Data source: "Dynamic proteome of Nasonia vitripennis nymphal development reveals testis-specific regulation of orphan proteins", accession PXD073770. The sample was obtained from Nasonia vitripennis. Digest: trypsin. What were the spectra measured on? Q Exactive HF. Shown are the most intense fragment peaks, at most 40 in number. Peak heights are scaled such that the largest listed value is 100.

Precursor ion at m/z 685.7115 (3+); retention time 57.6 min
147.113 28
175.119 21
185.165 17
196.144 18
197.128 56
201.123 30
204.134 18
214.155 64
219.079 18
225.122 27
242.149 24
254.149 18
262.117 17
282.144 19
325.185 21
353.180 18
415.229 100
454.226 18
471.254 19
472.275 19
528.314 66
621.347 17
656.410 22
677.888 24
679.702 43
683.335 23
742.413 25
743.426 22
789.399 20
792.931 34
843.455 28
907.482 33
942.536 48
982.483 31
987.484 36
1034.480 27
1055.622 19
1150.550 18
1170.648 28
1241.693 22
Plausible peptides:
1) QLGATTELADLGTQKLPNGK, 90%
Modified residues: none | Elemental formula: C88H151N25O31 | Calculated monoisotopic mass: 2054.1008 Da | Precursor mass error: +5.8 ppm | Intensity explained: 71% | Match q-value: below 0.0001 | Species: Nasonia vitripennis | Observed mass: 2054.113 Da
Ions assigned:
ion	m/z
y(1)	147.113
y(2)	204.134
y(4)	415.229
y(5)	528.314
y(6)	656.410
y(9)	942.536
y(10)	1055.622
y(11)	1170.648
y(12)	1241.693
y(12)^2+	621.347
y(13)^2+	677.888
y(14)^2+	742.413
y(15)^2+	792.931
y(16)^2+	843.455
y(18)^2+	907.482
b(2)	242.149
b(5)	471.254
b(2)-NH3	225.122
b(3)-NH3	282.144
b(4)-NH3	353.180
b(5)-NH3	454.226
b(7)-H2O	683.335
b(10)-H2O	982.483
a(2)	214.155
prec-H2O^3+	679.702
int. LPN	325.185